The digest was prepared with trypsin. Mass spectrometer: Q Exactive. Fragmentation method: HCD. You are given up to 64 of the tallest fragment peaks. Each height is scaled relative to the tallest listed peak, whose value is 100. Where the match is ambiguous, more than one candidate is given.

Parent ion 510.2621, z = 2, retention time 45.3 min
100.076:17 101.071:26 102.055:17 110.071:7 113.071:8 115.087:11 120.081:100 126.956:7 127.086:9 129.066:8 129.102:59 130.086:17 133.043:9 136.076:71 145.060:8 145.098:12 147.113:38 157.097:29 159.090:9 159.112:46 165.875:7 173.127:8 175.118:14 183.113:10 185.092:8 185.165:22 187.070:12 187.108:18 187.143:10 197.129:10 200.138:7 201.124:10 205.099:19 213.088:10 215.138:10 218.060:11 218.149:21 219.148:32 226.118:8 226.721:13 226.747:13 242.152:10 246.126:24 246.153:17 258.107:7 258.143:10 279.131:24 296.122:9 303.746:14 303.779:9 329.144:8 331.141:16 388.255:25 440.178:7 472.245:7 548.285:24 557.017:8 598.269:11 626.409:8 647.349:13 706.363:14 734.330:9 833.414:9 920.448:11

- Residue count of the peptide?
  10 residues long.

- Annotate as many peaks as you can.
  147.113: y1 +K
218.149: y2 +A
388.255: y4 +GL
548.285: y5 +C(+57.02)
647.349: y6 +V
833.414: y8 +GE
920.448: y9 +S
187.108: b2 +VS
129.102: y1-H2O
130.086: y1-NH3
200.138: y2-H2O
201.124: y2-NH3
226.118: b3-H2O
159.112: a2
242.152: GLA internal
331.141: C(+57.02)GL internal
102.055: imm E
133.043: imm C(cam)

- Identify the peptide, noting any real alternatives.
  VSGEVC(+57.02)GLAK - very high

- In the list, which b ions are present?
  b2.